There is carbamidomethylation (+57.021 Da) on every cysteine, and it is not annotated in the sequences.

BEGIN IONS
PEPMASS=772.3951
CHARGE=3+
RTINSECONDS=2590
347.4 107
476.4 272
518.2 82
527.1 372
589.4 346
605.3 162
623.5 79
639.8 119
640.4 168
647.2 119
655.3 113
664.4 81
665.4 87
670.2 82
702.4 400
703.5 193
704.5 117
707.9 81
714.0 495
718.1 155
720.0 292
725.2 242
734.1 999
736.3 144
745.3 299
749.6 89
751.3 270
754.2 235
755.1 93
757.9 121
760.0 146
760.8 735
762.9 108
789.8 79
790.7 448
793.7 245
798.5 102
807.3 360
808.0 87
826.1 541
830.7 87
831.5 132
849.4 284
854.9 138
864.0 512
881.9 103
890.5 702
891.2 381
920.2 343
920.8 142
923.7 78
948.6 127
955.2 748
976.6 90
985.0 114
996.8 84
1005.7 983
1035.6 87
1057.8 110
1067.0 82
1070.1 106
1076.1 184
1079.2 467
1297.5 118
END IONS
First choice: ASFTEEALKENM(ox)M(ox)VLLETVK
Probability: 99%
Chemical formula: C100H167N23O35S2
Calculated mass: 2314.1436 Da
Backbone bonds with an ion: 16 of 19
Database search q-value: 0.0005
Source protein: Large ribosomal subunit protein uL1 (rplA, A0A1F2PE92)
Residues the ladder does not order: A1-S2, N11-M12, V19-K20
Peak identities: y3 347.4; y4 476.4; y5 589.4; y6 702.4; y8 948.6; y10++ 605.3; y11++ 670.2; y12++ 734.1; y13++ 790.7; y14++ 826.1; y15++ 890.5; y16++ 955.2; y17++ 1005.7; y18++ 1079.2; y18+++ 720.0; b6 665.4; b7 736.3; b8 849.4; b13++ 757.9; b14++ 807.3; b15++ 864.0; b16++ 920.2; b17++ 985.0; b18++ 1035.6; b5-H2O 518.2; b6-H2O 647.2; b14-H2O++ 798.5; b15-H2O++ 854.9; b19-H2O++ 1076.1; y6 iso1 703.5

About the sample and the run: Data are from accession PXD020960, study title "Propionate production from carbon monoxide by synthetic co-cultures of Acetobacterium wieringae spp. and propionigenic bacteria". Organisms in this study: Acetobacterium wieringae and Anaerotignum neopropionicum DSM 3847. The study asks how a synthetic co-culture of the carboxydotrophic acetogen Acetobacterium wieringae strain JM and the propionigenic Anaerotignum neopropionicum converts carbon monoxide into propionate. Co-cultures grown on CO with acetate were sampled for proteomics at the acetogenic phase (day 4) and at later propionigenic phases (days 11 and 15); gel lanes were cut into slices and measured separately. Recorded for this sample: strain: Acetobacterium wieringae strain JM + Anaerotignum neopropionicum DSM 3847; material: cell pellet; treatment: carbon monoxide with 20 mM acetate; medium: basal medium with 1 mM formate, 0.1 g/L yeast extract, 20 mM acetate, CO/N2/CO2 (50:30:20) headspace; time: day 15; extract: SDS lysate, in-gel trypsin digest; fraction: gel slice 3. Peptides were produced with trypsin as the protease. Instrument and fragmentation method: LTQ Orbitrap, CID. MS2 resolution: low (0.5 m/z tolerance).